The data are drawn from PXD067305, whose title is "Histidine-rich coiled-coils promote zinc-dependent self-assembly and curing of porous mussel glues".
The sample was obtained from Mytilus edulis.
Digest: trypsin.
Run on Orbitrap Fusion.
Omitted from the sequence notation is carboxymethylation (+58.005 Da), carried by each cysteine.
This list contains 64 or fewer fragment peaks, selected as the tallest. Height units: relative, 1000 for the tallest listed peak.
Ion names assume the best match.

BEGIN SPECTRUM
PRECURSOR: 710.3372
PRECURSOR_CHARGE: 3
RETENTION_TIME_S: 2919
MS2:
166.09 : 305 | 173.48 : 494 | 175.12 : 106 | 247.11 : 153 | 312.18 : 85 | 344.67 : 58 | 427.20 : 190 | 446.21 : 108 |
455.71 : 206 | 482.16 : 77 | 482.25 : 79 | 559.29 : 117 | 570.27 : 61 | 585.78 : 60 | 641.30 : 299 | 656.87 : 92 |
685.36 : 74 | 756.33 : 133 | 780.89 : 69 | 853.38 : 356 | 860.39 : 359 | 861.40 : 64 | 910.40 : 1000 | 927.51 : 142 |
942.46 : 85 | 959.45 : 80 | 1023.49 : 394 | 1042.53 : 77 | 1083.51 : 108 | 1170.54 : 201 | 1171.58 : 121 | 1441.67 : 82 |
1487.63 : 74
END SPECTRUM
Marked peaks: [(175.12, "y1"), (312.18, "y2"), (570.27, "y4"), (641.30, "y5"), (756.33, "y6"), (853.38, "y7"), (427.20, "y7++"), (910.40, "y8"), (455.71, "y8++"), (1023.49, "y9"), (1170.54, "y10"), (585.78, "y10++"), (1441.67, "y13"), (247.11, "b2"), (446.21, "b5"), (559.29, "b6"), (860.39, "b9"), (959.45, "b10")]
Top hit: VM[Oxidation]AGALEGDVFLGPDAEEHR - 0.99
Mods: oxidation on M2; Calculated monoisotopic mass: 2127.9895 Da; Explained intensity: 68%; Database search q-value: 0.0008; From protein: ACTR1 (MEDL_5321, A0A8S3Q404); Protein positions: 48-67